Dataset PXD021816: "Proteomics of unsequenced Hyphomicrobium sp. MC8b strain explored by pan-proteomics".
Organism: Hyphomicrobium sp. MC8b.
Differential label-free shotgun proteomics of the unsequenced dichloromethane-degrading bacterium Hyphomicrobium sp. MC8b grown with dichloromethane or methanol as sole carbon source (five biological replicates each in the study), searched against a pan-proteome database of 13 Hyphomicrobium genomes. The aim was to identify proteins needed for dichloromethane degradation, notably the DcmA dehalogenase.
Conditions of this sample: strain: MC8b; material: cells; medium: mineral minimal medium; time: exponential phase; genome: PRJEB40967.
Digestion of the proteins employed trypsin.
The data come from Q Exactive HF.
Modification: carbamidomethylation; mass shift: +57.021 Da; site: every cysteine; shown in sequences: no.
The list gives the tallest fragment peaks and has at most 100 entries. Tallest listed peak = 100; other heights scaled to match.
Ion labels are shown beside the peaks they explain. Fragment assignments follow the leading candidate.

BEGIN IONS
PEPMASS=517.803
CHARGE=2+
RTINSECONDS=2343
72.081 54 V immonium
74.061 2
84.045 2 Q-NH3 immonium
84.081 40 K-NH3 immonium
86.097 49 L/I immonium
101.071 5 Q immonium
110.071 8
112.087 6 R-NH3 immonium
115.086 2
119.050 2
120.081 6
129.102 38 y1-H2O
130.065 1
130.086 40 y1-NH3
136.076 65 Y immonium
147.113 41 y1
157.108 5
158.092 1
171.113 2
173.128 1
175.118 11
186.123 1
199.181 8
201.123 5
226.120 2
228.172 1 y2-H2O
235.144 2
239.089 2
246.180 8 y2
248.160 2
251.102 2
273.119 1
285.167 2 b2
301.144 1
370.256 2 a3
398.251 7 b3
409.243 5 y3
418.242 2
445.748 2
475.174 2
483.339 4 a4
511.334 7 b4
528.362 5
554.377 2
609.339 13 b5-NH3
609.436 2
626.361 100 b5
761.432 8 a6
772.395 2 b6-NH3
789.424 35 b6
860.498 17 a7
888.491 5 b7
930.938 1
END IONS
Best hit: RQLLDYVK, probability 99%
Molecular formula: C47H79N13O13
Theoretical neutral mass: 1033.5920 Da
Bond coverage: 6 of 7
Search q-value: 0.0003
Neutral mass: 1033.591 Da
Order not fixed by the main ion series: R1-Q2